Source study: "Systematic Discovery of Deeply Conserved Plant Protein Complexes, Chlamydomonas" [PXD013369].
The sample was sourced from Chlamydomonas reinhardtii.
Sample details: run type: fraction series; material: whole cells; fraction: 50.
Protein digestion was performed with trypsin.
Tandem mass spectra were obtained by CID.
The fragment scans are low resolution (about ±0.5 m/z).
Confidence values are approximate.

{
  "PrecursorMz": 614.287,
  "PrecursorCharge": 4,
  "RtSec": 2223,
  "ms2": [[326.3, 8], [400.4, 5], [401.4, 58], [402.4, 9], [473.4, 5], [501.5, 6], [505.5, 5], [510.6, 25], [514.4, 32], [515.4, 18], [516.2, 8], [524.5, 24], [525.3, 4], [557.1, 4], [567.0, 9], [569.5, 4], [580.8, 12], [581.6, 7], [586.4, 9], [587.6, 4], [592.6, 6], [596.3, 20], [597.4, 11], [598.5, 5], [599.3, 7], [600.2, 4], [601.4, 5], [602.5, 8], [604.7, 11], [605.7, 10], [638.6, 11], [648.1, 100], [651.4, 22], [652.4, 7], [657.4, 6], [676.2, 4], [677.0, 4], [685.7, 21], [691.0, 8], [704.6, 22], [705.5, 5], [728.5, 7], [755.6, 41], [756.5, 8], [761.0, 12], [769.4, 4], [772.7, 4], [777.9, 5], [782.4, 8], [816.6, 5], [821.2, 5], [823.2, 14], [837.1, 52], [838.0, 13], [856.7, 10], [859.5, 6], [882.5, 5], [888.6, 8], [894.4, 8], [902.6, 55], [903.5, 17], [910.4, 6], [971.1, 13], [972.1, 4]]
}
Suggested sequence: LRETYC[+57.0215]SHIGYEYMHIPER
Assignment confidence: very strong
Mods: carbamidomethylation on C6
Molecular formula: C108H160N30O32S2
Monoisotopic mass: 2453.1256 Da
Intensity explained: 59%
Bond coverage: 11 of 18
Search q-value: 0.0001
Protein match: 2-oxoglutarate dehydrogenase, mitochondrial (CHLRE_12g537200v5, A0A2K3D581)
Precursor neutral mass: 2453.119 Da
Order not shown by the fragments: L1-C6, G10-Y11, P17-E18
Peak assignments:
401.4	y3+
514.4	y4+
651.4	y5+
326.3	y5++
782.4	y6+
648.1	y10++
704.6	y11++
816.6	y13++
910.4	b7+
524.5	b8++
580.8	b9++
691.0	b11++
755.6	b12++
837.1	b13++
902.6	b14++
971.1	b15++
685.7	b16+++
761.0	b18+++
402.4	y3+ iso1
652.4	y5+ iso1